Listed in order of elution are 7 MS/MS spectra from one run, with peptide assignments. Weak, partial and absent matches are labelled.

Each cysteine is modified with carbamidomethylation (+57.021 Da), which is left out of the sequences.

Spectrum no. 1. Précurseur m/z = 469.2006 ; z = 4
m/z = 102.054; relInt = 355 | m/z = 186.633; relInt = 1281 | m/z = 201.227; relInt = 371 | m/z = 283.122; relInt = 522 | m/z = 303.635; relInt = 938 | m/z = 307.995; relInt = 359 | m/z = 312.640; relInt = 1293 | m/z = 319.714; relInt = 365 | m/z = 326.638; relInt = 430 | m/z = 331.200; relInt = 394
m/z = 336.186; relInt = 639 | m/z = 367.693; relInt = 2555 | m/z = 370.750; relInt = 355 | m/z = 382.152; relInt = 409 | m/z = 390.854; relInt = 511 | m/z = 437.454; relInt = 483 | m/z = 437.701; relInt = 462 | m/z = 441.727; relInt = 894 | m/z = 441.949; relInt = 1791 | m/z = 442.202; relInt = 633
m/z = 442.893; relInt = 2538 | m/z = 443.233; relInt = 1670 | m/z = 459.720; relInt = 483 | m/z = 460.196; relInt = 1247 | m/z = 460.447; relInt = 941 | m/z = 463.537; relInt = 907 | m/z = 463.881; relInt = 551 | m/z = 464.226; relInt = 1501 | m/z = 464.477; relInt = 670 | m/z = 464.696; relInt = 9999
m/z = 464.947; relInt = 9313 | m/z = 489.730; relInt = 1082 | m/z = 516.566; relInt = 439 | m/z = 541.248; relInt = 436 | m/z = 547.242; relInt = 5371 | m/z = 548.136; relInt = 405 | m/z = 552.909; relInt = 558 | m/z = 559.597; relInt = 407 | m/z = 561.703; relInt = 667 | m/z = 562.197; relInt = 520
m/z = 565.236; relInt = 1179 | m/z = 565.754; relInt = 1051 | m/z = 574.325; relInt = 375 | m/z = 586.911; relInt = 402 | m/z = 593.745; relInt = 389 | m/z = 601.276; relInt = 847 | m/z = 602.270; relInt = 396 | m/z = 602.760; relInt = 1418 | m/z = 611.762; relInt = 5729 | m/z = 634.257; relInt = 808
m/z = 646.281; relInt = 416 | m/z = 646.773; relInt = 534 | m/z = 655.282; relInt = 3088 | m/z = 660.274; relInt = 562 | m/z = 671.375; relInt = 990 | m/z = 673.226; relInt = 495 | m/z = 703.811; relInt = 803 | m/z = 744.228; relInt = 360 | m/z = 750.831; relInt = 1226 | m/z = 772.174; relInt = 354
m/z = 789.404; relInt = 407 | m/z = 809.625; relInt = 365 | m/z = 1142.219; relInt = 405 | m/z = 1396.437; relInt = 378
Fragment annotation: 367.693: y6^2+, 489.730: y8^2+ +ED, 547.242: y9^2+ +D, 611.762: y10^2+ +E, 655.282: y11^2+ +S, 703.811: y12^2+ +P, 565.236: b5, 283.122: b5^2+, 326.638: b6^2+ +S, 602.760: y10-18^2+, 634.257: b6-18, 382.152: b7-18^2+, 561.703: b10-18^2+, 562.197: b10-17^2+, 464.696: p-18^4+, 464.947: p-17^4+, 102.054: imm E
Peptide: HQSDPSEDEDERSSQK
How sure: fairly confident, 90%
Error: +0.6 ppm

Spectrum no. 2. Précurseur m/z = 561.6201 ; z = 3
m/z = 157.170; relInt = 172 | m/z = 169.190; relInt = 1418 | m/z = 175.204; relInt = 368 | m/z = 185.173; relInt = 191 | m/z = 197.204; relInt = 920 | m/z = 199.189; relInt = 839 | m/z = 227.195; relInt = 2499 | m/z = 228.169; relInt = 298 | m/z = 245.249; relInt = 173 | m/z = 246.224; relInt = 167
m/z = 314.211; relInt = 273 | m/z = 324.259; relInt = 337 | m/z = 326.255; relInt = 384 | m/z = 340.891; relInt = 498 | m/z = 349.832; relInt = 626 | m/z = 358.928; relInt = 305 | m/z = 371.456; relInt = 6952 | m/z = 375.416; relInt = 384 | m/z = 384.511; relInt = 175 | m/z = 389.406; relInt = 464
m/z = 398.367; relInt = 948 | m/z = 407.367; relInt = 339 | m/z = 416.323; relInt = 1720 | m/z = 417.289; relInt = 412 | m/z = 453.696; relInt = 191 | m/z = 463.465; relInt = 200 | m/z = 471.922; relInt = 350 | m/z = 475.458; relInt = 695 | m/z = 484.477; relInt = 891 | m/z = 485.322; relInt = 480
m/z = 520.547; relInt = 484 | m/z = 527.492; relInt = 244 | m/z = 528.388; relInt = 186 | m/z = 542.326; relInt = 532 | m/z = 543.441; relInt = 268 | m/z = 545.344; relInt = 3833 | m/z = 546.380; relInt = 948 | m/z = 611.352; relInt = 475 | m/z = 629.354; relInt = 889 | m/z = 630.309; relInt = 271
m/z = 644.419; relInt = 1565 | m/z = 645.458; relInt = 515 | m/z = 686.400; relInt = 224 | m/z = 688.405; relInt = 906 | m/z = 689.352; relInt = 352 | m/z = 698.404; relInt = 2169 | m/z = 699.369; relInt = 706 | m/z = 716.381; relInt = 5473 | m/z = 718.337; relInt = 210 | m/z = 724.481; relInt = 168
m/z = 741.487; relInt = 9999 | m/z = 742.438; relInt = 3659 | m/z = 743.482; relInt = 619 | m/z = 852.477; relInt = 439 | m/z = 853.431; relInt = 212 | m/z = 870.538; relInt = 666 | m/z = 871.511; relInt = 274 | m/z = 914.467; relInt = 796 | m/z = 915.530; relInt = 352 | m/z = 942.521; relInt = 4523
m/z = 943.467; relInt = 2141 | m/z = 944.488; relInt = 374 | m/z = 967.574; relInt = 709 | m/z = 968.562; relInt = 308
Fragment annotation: 853.431: y8-17
Peptide: ARQEGSSPEPVEGLAR
How sure: tentative, 60%

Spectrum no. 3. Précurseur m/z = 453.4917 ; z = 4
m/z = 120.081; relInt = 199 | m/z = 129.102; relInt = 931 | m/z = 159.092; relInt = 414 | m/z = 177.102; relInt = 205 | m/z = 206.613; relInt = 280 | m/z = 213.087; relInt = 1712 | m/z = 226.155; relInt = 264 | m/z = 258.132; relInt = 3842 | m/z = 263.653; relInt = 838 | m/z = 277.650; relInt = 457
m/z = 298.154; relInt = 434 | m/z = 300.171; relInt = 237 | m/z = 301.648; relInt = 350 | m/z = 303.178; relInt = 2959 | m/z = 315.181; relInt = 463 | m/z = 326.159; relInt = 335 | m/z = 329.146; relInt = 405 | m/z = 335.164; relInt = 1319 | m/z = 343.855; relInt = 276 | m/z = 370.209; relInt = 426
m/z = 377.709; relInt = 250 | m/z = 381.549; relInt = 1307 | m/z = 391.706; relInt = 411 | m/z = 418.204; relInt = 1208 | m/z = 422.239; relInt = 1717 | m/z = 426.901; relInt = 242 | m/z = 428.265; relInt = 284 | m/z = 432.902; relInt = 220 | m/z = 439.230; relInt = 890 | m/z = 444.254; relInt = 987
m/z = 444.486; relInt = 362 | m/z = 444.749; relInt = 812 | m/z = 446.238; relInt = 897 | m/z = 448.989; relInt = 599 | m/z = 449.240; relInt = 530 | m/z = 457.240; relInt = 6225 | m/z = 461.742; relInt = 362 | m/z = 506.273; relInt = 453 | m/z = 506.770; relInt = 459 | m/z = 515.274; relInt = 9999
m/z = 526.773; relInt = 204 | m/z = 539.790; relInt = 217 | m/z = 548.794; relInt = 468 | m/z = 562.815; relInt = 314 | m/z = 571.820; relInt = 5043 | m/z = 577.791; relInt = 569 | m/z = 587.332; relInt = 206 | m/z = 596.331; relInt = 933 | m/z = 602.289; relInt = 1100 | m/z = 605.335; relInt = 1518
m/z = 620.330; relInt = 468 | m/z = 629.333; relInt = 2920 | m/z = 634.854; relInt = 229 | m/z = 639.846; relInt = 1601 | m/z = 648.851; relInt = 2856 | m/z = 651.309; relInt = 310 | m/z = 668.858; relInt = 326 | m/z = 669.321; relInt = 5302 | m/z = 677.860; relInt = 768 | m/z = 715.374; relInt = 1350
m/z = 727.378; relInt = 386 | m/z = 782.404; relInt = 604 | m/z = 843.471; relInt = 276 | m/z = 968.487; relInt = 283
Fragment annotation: 303.178: y2 +QR, 418.204: y3 +D, 258.132: y4^2+ +P, 602.289: y5 +S, 301.648: y5^2+, 715.374: y6 +L, 843.471: y7 +K, 422.239: y7^2+, 515.274: y8^2+ +W, 343.855: y8^3+, 571.820: y9^2+ +L, 381.549: y9^3+, 629.333: y10^2+ +D, 677.860: y11^2+ +P, 226.155: b2 +KP, 370.209: b4 +SG, 457.240: b5 +S, 277.650: b6^2+ +P, 669.321: b7 +D, 335.164: b7^2+, 782.404: b8 +L, 391.706: b8^2+, 968.487: b9 +W, 548.794: b10^2+ +K, 605.335: b11^2+ +L, 648.851: b12^2+ +S, 432.902: b12^3+, 506.273: y8-18^2+, 562.815: y9-18^2+, 620.330: y10-18^2+, 668.858: y11-18^2+, 439.230: b5-18, 651.309: b7-18, 326.159: b7-18^2+, 539.790: b10-18^2+, 596.331: b11-18^2+, 639.846: b12-18^2+, 448.989: p-18^4+, 449.240: p-17^4+, 213.087: int(PD), 300.171: int(LW), 315.181: int(WK), 329.146: int(PSGS), 428.265: int(LWK), 159.092: imm W, 506.770: y8-18^2+ isotope
Peptide: KPSGSPDLWKLSPDQR
How sure: confident, 99%
Error: +0.2 ppm

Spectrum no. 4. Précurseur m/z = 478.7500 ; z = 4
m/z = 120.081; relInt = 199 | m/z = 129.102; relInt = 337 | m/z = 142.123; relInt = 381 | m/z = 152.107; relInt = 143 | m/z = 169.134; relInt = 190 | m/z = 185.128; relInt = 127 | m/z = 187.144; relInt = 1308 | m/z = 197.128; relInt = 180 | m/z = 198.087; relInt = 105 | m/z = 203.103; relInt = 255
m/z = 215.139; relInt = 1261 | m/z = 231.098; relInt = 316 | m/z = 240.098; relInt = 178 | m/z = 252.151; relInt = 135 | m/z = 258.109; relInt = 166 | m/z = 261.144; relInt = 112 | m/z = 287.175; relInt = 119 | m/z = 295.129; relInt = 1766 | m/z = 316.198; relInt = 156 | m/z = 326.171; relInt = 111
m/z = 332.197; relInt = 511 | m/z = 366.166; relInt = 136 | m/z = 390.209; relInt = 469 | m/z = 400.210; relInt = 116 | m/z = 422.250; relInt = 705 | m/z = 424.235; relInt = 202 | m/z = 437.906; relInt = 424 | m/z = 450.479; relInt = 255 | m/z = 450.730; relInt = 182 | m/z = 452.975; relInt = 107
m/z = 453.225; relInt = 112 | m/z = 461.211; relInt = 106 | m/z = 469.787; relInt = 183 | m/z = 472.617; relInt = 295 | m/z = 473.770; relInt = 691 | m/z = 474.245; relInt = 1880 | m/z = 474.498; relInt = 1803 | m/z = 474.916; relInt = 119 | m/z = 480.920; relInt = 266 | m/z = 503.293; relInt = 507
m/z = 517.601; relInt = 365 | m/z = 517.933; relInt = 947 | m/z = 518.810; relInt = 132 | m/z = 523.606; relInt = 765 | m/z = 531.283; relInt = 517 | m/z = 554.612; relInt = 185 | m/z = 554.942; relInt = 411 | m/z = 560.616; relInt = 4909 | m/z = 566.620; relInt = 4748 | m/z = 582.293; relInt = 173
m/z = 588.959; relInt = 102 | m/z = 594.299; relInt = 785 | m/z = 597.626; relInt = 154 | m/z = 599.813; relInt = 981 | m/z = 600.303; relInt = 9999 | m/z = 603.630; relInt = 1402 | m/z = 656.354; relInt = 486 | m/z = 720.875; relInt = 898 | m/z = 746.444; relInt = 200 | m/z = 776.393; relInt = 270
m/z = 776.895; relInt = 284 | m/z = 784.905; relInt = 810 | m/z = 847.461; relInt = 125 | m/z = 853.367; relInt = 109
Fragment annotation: 390.209: y3 +SQR, 503.293: y4 +L, 252.151: y4^2+, 316.198: y5^2+ +K, 847.461: y7 +SE, 424.235: y7^2+, 473.770: y8^2+ +V, 531.283: y9^2+ +D, 599.813: y10^2+ +H, 400.210: y10^3+, 656.354: y11^2+ +L, 437.906: y11^3+, 720.875: y12^2+ +E, 480.920: y12^3+, 784.905: y13^2+ +Q, 523.606: y13^3+, 566.620: y14^3+ +E, 600.303: y15^3+ +T, 450.479: y15^4+, 215.139: b2 +LT, 776.393: y13-17^2+, 197.128: b2-18, 326.171: b3-18, 187.144: a2, 474.245: p-18^4+, 474.498: p-17^4+, 203.103: int(TE-28), 231.098: int(TE), 240.098: int(EQ-18), 258.109: int(EQ), 450.730: y15^4+ isotope, 776.895: y13-17^2+ isotope
Peptide: LTEQELHDVSEKLSQR
How sure: confident, 99%
Error: +0.6 ppm

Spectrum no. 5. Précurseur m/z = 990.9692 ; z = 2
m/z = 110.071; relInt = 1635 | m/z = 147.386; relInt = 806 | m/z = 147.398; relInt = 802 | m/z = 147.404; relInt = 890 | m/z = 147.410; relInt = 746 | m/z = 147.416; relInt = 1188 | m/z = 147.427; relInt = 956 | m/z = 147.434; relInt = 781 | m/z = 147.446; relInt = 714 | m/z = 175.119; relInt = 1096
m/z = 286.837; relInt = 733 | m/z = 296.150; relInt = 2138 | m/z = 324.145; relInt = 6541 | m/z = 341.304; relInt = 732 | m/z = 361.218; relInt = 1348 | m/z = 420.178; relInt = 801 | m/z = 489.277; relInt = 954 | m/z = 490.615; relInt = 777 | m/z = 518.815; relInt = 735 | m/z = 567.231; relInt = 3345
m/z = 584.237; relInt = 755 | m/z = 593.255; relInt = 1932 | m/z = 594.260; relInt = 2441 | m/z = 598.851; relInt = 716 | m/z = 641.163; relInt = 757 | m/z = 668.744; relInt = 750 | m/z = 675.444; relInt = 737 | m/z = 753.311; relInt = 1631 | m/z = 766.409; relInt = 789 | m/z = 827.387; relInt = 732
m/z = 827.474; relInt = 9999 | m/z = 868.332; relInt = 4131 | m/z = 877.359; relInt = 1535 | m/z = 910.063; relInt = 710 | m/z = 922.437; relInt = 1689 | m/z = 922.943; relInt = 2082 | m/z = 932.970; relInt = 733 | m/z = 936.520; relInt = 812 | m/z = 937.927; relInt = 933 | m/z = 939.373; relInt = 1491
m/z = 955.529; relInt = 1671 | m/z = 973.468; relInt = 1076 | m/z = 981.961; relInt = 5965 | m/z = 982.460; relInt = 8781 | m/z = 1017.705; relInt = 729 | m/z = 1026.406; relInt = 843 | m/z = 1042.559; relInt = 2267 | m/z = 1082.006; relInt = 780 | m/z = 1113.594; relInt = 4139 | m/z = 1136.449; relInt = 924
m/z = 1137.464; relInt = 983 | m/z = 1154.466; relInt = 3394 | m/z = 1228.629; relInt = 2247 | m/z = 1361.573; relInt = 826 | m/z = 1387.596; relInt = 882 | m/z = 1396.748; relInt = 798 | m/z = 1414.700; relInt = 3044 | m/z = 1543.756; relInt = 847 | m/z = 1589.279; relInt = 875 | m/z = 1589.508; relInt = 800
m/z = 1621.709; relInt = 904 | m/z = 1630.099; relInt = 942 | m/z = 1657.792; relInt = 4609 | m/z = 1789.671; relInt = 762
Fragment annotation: 175.119: y1 +R, 361.218: y3 +SV, 489.277: y4 +Q, 827.474: y7 +PQL, 955.529: y8 +Q, 1042.559: y9 +S, 1113.594: y10 +A, 1228.629: y11 +D, 1414.700: y12 +W, 1543.756: y13 +E, 1657.792: y14 +N, 922.437: y15^2+ +W, 324.145: b2 +HW, 567.231: b4 +NE, 753.311: b5 +W, 868.332: b6 +D, 939.373: b7 +A, 1026.406: b8 +S, 1154.466: b9 +Q, 420.178: b3-18, 1136.449: b9-18, 1361.573: b11-18, 296.150: a2, 981.961: p-18^2+, 982.460: p-17^2+, 110.071: imm H, 922.943: y15^2+ isotope
Peptide: HWNEWDASQPQLQSVR
How sure: confident, 99%
Error: +0.0 ppm

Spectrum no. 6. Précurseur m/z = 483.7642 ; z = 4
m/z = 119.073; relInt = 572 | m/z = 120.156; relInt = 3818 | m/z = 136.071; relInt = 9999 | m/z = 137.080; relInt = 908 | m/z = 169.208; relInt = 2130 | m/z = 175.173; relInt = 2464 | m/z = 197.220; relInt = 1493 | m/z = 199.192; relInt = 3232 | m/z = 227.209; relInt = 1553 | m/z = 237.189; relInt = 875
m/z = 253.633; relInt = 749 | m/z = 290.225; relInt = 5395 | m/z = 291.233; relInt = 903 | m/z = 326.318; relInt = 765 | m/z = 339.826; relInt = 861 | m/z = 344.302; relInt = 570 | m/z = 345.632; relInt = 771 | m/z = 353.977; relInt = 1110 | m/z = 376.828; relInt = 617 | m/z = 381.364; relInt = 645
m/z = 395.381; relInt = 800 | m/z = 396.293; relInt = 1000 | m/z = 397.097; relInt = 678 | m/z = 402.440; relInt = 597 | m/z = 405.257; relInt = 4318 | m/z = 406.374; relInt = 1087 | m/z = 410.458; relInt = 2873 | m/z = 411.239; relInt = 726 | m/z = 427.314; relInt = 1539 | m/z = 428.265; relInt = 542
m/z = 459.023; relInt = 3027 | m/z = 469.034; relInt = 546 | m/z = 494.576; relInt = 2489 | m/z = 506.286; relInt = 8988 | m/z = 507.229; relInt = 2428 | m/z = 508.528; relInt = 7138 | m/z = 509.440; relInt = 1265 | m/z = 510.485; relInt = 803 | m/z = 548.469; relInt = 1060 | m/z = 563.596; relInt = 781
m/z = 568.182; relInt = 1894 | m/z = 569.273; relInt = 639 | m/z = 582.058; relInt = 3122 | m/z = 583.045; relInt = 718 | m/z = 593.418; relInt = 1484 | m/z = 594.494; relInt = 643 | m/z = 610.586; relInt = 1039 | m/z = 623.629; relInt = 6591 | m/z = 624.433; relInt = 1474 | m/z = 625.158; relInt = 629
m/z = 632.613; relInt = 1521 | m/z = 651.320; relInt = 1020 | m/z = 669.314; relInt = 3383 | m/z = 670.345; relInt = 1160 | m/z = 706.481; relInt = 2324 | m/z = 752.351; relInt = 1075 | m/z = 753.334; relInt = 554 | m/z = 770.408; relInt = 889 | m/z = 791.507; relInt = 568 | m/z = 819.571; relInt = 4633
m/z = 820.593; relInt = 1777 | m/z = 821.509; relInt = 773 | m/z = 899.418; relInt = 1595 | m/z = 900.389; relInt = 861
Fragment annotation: 900.389: y7-17
Peptide: LLVSRHLPVFTYTDDR
How sure: tentative, 60%

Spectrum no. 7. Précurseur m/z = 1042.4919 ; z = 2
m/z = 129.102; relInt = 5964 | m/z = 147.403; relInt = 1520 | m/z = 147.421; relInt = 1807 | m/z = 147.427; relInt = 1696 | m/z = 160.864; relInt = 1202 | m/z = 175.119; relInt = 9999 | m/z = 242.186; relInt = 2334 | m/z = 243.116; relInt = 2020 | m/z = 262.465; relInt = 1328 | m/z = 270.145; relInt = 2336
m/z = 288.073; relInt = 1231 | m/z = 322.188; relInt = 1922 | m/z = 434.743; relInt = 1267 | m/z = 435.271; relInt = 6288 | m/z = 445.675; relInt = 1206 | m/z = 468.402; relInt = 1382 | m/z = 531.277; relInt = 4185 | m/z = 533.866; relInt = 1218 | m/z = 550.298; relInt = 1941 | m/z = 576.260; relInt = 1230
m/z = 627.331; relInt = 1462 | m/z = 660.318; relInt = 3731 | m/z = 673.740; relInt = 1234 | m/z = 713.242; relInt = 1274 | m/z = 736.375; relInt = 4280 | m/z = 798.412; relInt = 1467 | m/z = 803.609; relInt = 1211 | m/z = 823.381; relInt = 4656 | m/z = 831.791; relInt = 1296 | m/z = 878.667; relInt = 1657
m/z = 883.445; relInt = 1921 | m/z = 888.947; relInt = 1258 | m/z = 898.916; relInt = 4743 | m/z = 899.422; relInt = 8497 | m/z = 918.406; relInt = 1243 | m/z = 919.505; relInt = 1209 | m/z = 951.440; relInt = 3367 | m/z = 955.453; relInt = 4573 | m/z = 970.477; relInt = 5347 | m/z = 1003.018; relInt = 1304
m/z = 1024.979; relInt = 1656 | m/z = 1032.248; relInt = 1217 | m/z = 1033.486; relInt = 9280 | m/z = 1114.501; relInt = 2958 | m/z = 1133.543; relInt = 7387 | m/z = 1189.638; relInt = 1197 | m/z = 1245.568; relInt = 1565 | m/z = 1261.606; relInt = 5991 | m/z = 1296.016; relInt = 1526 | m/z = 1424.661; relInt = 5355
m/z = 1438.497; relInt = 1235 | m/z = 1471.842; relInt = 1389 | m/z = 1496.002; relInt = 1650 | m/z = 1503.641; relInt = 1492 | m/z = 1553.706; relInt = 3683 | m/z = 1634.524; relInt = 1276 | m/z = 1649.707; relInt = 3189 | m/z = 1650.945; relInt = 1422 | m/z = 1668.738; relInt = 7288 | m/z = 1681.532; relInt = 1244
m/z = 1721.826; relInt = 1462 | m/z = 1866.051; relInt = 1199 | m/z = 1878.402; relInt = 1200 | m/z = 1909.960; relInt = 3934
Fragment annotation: 175.119: y1 +R, 322.188: y2 +F, 435.271: y3 +L, 550.298: y4 +D, 736.375: y5 +W, 883.445: y6 +F, 970.477: y7 +S, 1133.543: y8 +Y, 1261.606: y9 +Q, 1424.661: y10 +Y, 1553.706: y11 +E, 1668.738: y12 +D, 898.916: y13^2+ +K, 531.277: b5, 660.318: b6 +E, 823.381: b7 +Y, 951.440: b8 +Q, 1114.501: b9 +Y, 1649.707: b13, 270.145: b3-18, 1033.486: p-18^2+, 242.186: int(LK), 899.422: y13^2+ isotope
Peptide: SSLKDEYQYSFWDLFR
How sure: confident, 99%
Error: +0.3 ppm

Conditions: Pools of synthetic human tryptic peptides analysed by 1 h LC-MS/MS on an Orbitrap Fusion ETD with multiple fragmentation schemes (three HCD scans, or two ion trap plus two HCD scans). Experimental condition: run type: standard. Acquired with HCD fragmentation. Source: synthetic peptides.